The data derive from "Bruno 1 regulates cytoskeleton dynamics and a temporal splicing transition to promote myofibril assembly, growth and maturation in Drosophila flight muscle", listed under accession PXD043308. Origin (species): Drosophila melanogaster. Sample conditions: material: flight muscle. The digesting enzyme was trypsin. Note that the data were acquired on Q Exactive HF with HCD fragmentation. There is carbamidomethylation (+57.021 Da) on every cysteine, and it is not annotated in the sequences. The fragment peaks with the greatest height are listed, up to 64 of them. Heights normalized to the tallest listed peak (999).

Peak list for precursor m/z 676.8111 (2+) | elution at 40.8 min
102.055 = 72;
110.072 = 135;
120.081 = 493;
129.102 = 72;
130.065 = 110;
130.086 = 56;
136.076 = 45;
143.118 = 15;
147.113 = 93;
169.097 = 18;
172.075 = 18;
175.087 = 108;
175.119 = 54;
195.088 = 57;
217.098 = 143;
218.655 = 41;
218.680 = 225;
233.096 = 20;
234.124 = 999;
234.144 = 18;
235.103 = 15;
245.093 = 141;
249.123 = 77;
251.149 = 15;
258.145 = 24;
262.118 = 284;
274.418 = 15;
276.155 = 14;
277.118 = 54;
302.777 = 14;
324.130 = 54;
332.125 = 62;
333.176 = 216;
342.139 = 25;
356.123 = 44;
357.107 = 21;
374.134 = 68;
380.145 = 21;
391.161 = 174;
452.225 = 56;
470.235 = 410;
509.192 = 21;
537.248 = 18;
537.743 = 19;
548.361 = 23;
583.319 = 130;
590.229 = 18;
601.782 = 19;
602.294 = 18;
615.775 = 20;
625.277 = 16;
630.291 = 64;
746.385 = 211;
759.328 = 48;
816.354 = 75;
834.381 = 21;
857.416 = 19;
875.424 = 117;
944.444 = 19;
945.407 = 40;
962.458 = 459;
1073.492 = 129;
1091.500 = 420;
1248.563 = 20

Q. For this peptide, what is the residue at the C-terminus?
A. K, that is, lysine.

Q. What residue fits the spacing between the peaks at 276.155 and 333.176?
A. For a gap of 57.021, the match is glycine (G), with residue mass 57.021.

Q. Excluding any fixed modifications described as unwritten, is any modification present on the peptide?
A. Modifications to report: none.

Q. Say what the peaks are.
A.
147.113	y1 +K
276.155	y2 +E
333.176	y3 +G
470.235	y4 +H
583.319	y5 +I
746.385	y6 +Y
875.424	y7 +E
962.458	y8 +S
1091.500	y9 +E
262.118	b2 +NF
391.161	b3 +E
129.102	y1-18
130.086	y1-17
258.145	y2-18
452.225	y4-18
857.416	y7-18
944.444	y8-18
1073.492	y9-18
537.248	y9-18(2+)
537.743	y9-17(2+)
245.093	b2-17
374.134	b3-17
234.124	a2
195.088	int. HG
249.123	int. FE-28
251.149	int. IH
277.118	int. FE
324.130	int. HGE
380.145	int. SEY
102.055	E immonium
110.072	H immonium
120.081	F immonium
136.076	Y immonium

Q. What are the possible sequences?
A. NFESEYIHGEK, 0.99

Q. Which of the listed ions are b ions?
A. b2 and b3.

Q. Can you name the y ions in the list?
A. y1, y2, y3, y4, y5, y6, y7, y8 and y9.